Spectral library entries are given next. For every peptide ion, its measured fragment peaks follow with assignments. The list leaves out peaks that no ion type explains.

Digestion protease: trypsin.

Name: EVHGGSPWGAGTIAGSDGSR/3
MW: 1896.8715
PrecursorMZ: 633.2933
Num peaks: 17
102.0567 16 a1
201.1233 100 a2
229.1210 14 b2
319.1690 12 y3
521.2362 4 y5
560.2470 4 y6-H2O
567.2479 7 b6
578.2542 20 y6
649.2906 30 y7
762.3852 14 y8
850.3868 7 b8
863.4230 6 y9
889.3903 4 b9-H2O
907.4089 11 b9
978.4400 6 b10
1035.4664 7 b11
1118.5077 9 b12-H2O
Estimated probability: 90%

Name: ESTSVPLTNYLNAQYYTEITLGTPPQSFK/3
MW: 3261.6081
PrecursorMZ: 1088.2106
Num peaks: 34
120.0804 4 immonium F
129.1017 10 y1-H2O
136.0755 16 immonium Y
147.1133 6 y1
189.0870 2 a2
197.1279 3 internal-VP
215.1372 4 internal-LT
217.0804 2 b2
226.1189 3 internal-PQ
231.0973 4 internal-TE
278.1156 4 internal-NY
294.1822 3 y2
300.1197 4 b3-H2O
312.1917 2 internal-PLT
318.1299 2 b3
323.1719 4 internal-PPQ
381.2125 5 y3
387.1512 15 b4-H2O
405.1607 3 b4
486.2182 17 b5-H2O
504.2272 8 b5
589.3019 8 y5-NH3
606.3278 10 y5
685.3642 9 y6-H2O
703.3779 100 y6
804.4287 19 y7
843.4349 12 y8-H2O
861.4457 58 y8
911.4454 4 b9-H2O
974.5336 17 y9
1057.5613 6 y10-H2O
1075.5747 28 y10
1188.6506 10 y11
1317.6880 7 y12
Estimated probability: 99%

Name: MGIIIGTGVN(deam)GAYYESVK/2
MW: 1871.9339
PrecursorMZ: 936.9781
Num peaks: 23
129.1021 58 y1-H2O
136.0756 8 immonium Y
189.0709 22 b2
274.1591 12 a3
284.1971 13 internal-GII
302.1535 94 b3
329.1825 4 internal-IGTG
333.2140 8 y3
387.2428 36 a4
397.2848 6 internal-GIII
407.1593 4 internal-N(deam)GAY
415.2381 46 b4
462.2567 9 y4
625.3228 17 y5
788.3869 18 y6
916.4409 53 y8
1031.4689 80 y9
1130.5370 17 y10
1187.5601 40 y11
1288.6038 23 y12
1327.6208 18 y13-H2O
1345.6267 100 y13
1458.7125 38 y14
Estimated probability: 99%

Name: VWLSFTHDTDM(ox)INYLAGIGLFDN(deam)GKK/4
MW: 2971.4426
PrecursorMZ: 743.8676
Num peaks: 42
110.0707 4 immonium H
120.0815 15 immonium F
136.0754 53 immonium Y
147.1126 6 y1
159.0914 22 immonium W
201.1236 3 internal-LS
228.1354 7 internal-IN
242.1501 6 internal-LAG
250.1184 9 internal-NY-CO
258.1605 52 a2
272.1768 7 internal-WL-CO
275.2083 3 y2
278.1137 6 internal-NY
286.1552 69 b2
300.1722 4 internal-WL
332.2295 20 y3
391.1998 6 internal-INY
399.2364 5 b3
429.2461 3 y4-H2O
447.2572 35 y4
544.2619 3 b9++
562.2820 15 y5
691.3352 5 y6-H2O
709.3510 34 y6
822.4376 14 y7
861.4418 12 y8-H2O
879.4574 100 y8
992.5432 17 y9
1031.5540 8 y10-H2O
1049.5623 74 y10
1102.5847 10 y11-H2O
1120.5986 96 y11
1202.5463 6 b10
1233.6937 22 y12
1331.5709 4 b11-H2O
1349.5817 30 b11
1396.7446 7 y13
1512.7085 6 b13-CH4SO
1548.7157 7 a13
1576.7164 22 b13
1675.7786 5 b14-CH4SO
1739.7736 25 b14
Estimated probability: 98%